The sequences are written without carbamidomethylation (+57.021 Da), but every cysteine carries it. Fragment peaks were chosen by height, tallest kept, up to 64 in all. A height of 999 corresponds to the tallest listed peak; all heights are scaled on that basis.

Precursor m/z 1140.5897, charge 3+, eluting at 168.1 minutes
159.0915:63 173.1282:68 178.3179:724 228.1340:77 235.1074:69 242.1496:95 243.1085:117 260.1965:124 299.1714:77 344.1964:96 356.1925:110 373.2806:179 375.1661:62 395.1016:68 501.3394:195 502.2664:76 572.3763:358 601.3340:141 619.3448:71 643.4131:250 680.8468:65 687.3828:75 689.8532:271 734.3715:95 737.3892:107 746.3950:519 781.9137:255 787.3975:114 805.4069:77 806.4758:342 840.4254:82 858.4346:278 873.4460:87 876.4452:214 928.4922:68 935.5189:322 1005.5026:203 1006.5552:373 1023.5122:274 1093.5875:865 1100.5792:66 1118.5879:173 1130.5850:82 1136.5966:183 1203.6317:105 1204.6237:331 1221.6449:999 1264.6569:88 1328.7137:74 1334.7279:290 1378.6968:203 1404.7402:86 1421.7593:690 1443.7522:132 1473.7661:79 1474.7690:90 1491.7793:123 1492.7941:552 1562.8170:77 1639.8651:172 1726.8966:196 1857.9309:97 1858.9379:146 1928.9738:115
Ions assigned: 260.1965 = y2; 373.2806 = y3; 501.3394 = y4; 572.3763 = y5; 643.4131 = y6; 806.4758 = y7; 935.5189 = y8; 1006.5552 = y9; 1093.5875 = y10; 1221.6449 = y11; 1334.7279 = y12; 1421.7593 = y13; 1492.7941 = y14; 1639.8651 = y15; 1726.8966 = y16; 1857.9309 = y17; 1928.9738 = y18; 619.3448 = b6; 734.3715 = b7; 805.4069 = b8; 876.4452 = b9; 1023.5122 = b10; 1136.5966 = b11; 1264.6569 = b12; 1378.6968 = b13; 1491.7793 = b14; 1562.8170 = b15; 1203.6317 = y11-18; 1204.6237 = y11-17; 1404.7402 = y13-17; 344.1964 = b3-18; 502.2664 = b5-18; 601.3340 = b6-18; 787.3975 = b8-18; 858.4346 = b9-18; 1005.5026 = b10-18; 1118.5879 = b11-18; 1473.7661 = b14-18; 228.1340 = int NL; 235.1074 = int SF; 242.1496 = int IQ; 243.1085 = int QN; 299.1714 = int NLA; 356.1925 = int IQN; 1474.7690 = b14-18 13C; 1858.9379 = y17 13C
ID: FTLGTVDAAFIQNLAMSFASIQSAEYAAQLLK
Reliability: 99%
Modifications: none; Theoretical neutral mass: 3418.7483 Da; Share of listed intensity explained: 78%; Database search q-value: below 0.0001; Precursor neutral mass: 3418.747 Da; Residues the ladder does not order: F1-V6, L31-K32

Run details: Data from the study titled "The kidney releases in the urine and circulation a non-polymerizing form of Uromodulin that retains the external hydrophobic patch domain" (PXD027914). Sample details: organism: Homo sapiens; method: Orbitrap Fusion Lumos, trypsin digest, EThcD. The peptides come from proteins digested with trypsin. Ion dissociation was performed by HCD.